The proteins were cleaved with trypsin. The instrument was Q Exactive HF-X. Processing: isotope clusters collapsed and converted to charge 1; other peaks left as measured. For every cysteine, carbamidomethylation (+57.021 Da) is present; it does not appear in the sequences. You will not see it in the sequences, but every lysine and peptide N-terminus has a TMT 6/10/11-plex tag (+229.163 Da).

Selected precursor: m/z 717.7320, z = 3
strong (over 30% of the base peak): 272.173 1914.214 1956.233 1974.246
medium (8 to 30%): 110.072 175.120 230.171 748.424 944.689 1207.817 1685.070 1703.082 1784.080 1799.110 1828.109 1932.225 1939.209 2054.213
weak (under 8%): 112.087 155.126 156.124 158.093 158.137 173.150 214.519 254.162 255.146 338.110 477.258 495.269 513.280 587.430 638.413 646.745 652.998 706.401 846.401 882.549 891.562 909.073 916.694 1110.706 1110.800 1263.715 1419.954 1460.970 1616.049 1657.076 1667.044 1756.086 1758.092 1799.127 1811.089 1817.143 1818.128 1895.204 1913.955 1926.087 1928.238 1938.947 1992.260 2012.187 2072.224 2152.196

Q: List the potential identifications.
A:
1. KKPPS[Phospho]PRPGS[Phospho]PR - 99%

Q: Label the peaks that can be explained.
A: 112.087 (immonium R-17); 158.093 (y(1)-17); 175.120 (y(1)); 230.171 (whole tag); 254.162 (y(2)-18); 255.146 (y(2)-17); 272.173 (y(2)); 495.269 (y(5)-98); 587.430 (b(1)); 748.424 (y(7)-98); 846.401 (y(7)); 916.694 (a(2)); 944.689 (b(2)); 1207.817 (b(5)-98); 1460.970 (b(7)-98)

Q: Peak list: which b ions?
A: b1 and b2.